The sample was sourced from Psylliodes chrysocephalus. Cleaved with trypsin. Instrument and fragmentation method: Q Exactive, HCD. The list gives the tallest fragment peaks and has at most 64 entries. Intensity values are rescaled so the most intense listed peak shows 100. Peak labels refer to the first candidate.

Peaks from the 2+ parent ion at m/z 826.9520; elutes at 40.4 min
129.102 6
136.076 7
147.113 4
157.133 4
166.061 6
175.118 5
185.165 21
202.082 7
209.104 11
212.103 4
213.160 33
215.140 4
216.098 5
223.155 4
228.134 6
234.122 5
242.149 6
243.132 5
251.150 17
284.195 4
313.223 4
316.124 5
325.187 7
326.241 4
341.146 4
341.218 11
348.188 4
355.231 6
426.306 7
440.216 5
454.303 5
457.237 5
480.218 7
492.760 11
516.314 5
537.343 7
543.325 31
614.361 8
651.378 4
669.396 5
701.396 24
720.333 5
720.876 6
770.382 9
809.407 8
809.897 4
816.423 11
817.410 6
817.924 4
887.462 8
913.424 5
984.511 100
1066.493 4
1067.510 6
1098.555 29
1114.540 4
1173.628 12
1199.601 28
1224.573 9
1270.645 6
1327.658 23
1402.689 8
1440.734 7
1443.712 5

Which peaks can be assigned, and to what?
y(1): 175.118
y(5): 543.325
y(6): 614.361
y(7): 701.396
y(8): 816.423
y(9): 887.462
y(10): 984.511
y(10) 2+: 492.760
y(11): 1098.555
y(12): 1199.601
y(13): 1270.645
y(14): 1327.658
y(15): 1440.734
y(15) 2+: 720.876
b(2): 213.160
b(3): 326.241
b(5): 454.303
b(7): 669.396
b(6)-H2O: 537.343
b(7)-H2O: 651.378
a(2): 185.165
a(5): 426.306
internal NP: 212.103
internal TI: 215.140
internal TN: 216.098
internal LGA: 242.149
internal LLG: 284.195

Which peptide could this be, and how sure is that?
VLLGATNPADSAPGTIR
Chance of being right: 99%
Competing matches: -

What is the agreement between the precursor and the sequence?
Since the calculated m/z is 826.9519, the error works out to +0.1 ppm.

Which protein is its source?
Nucleoside diphosphate kinase (PSYICH_LOCUS7384, A0A9P0CVI2), residues 148 to 164.